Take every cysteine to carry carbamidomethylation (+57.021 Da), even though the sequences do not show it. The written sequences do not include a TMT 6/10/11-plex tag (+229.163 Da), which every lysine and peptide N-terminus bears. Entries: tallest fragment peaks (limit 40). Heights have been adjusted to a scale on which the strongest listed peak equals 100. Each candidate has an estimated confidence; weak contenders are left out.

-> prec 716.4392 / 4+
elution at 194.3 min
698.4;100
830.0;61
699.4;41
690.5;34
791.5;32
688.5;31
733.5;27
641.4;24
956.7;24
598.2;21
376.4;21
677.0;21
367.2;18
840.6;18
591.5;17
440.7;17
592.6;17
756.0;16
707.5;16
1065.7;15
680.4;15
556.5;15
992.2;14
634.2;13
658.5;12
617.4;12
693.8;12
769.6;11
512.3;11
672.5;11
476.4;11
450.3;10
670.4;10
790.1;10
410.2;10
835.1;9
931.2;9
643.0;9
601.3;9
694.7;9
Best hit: LVTLISQQATLLASNEAFKK (confidence 99%)
Modifications: only the fixed ones | Formula: C122[13C]12H227N28[15N]3O36 | Error: +2.7 ppm | Explained intensity: 36% | Backbone bonds with an ion: 9 of 19 | From protein: B-cell receptor-associated protein 31 (Bcap31, Q61335) | Location: 119-138 | Species: Mus musculus
Matched peaks:
y1: 376.4
y2: 733.5
y4++: 476.4
y7++: 641.4
y8++: 677.0
y10++: 790.1
y11++: 840.6
b5: 769.6
b10++: 643.0
b12++: 756.0
b13++: 791.5
b17++: 992.2
b18++: 1065.7
b11-H2O++: 690.5
b16++ or a7: 956.7

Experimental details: In terms of species, the sample is from Mus musculus. The sample: strain: NIH3T3; material: cell lysate; extract: biotinylated 20(S)-hydroxycholesterol probe pulldown; method: TMT10plex labelling, real-time search. The proteins had been digested by trypsin. Acquired with CID fragmentation. Low-resolution MS/MS; allow 0.5 m/z on fragment masses.